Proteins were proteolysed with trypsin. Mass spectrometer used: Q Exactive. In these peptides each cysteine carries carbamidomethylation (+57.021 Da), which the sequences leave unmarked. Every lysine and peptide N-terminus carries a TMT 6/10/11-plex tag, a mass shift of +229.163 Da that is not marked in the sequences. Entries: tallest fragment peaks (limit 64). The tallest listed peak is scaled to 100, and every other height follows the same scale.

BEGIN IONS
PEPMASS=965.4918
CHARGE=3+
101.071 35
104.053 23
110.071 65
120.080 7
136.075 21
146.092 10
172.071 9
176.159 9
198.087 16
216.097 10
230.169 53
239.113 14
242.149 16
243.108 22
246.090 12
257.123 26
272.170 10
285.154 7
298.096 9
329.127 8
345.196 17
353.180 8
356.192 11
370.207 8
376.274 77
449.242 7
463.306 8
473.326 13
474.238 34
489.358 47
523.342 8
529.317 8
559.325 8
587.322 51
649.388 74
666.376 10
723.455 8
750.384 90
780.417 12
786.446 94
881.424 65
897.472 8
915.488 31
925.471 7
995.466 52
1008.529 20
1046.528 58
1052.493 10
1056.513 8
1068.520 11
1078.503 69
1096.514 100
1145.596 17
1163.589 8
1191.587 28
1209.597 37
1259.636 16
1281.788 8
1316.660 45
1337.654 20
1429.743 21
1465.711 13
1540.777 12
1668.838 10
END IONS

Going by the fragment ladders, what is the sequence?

Precursor m/z 965.4918 at 3+ works out to 2893.454 Da neutral mass.

Here is the y series, read from the C-terminus and starting from water plus a proton (19.018):
y1 376.274: +357.256 = K(+229.16)
y2 489.358: +113.084 = L/I
y3 649.388: +160.030 = C(+57.02)
y4 786.446: +137.058 = H
y5 915.488: +129.042 = E
y6 1046.528: +131.040 = M
y7 1145.596: +99.068 = V
y8 1259.636: +114.040 = N
y9 1316.660: +57.024 = G
y10 1429.743: +113.083 = L/I
Taking the last y ion from MH+ leaves 1464.72 = an unresolved gap

Start at 1.007 (a proton) and follow the b series from the N-terminus:
b1 345.196: +344.189 = D with the terminal +229.16
b2 474.238: +129.042 = E
b3 587.322: +113.084 = L/I
b4 750.384: +163.062 = Y
b5 881.424: +131.040 = M
b6 995.466: +114.042 = N
b7 1096.514: +101.048 = T
b8 1209.597: +113.083 = L/I
b9 1337.654: +128.057 = Q
b10 1465.711: +128.057 = Q

The spectrum matches DEIYMNTIQQLGNVMEHCIK, whose calculated mass is 2893.454 Da. The mass differences alone cannot distinguish L from I.

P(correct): 0.99
Ions assigned:
- y1, 376.274
- y2, 489.358
- y3, 649.388
- y4, 786.446
- y5, 915.488
- y6, 1046.528
- y7, 1145.596
- y8, 1259.636
- y9, 1316.660
- y10, 1429.743
- b1, 345.196
- b2, 474.238
- b3, 587.322
- b4, 750.384
- b5, 881.424
- b6, 995.466
- b7, 1096.514
- b8, 1209.597
- b9, 1337.654
- b10, 1465.711
- y5-H2O, 897.472
- y5-H2O++, 449.242
- y11-NH3, 1540.777
- y12-NH3, 1668.838
- b7-H2O, 1078.503
- b8-H2O, 1191.587
- a3, 559.325
- a7, 1068.520
- int. GN, 172.071
- int. NT-H2O, 198.087
- int. NT, 216.097
- int. IQ, 242.149
- int. MN, 246.090
- int. QQ, 257.123
- int. LGN, 285.154
- int. HC, 298.096
- int. IQQ, 370.207
- immonium Q, 101.071
- immonium M, 104.053
- immonium H, 110.071
- immonium Y, 136.075
- intact tag, 230.169